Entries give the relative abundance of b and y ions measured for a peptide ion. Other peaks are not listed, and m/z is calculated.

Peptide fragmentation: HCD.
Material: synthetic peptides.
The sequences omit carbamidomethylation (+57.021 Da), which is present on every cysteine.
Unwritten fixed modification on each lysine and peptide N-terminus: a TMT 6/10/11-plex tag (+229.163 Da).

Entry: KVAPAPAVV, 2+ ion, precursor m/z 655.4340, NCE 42
118.086	10	y1
217.155	100	y2
288.192	10	y3
385.245	80	y4
427.797	200	b4(2+)
463.315	999	b5(2+)
511.842	140	b6(2+)
547.360	440	b7(2+)
587.428	230	b1
596.895	20	b8(2+)
686.497	170	b2
757.534	270	b3
854.586	40	b4
925.624	190	b5
1093.713	30	b7

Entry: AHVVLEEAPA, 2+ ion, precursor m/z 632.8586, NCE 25
187.108	999	y2
258.145	100	y3
375.247	70	b5(2+)
438.266	30	b2
439.768	180	b6(2+)
504.290	619	b7(2+)
537.335	60	b3
539.808	539	b8(2+)
588.335	20	b9(2+)
636.403	140	b4
749.487	80	b5
878.530	50	b6
1007.572	130	b7
1078.609	490	b8

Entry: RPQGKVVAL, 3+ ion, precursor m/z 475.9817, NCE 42
132.102	999	y1
193.639	428	b1(2+)
203.139	999	y2
242.166	190	b2(2+)
302.207	48	y3
306.195	95	b3(2+)
334.706	95	b4(2+)
386.271	666	b1
408.281	285	y6(2+)
472.311	285	y7(2+)
483.324	999	b2
513.335	476	b5(2+)
520.837	857	y8(2+)
562.869	619	b6(2+)
611.383	143	b3
612.403	523	b7(2+)
668.404	571	b4
815.555	143	y6
1040.667	285	y8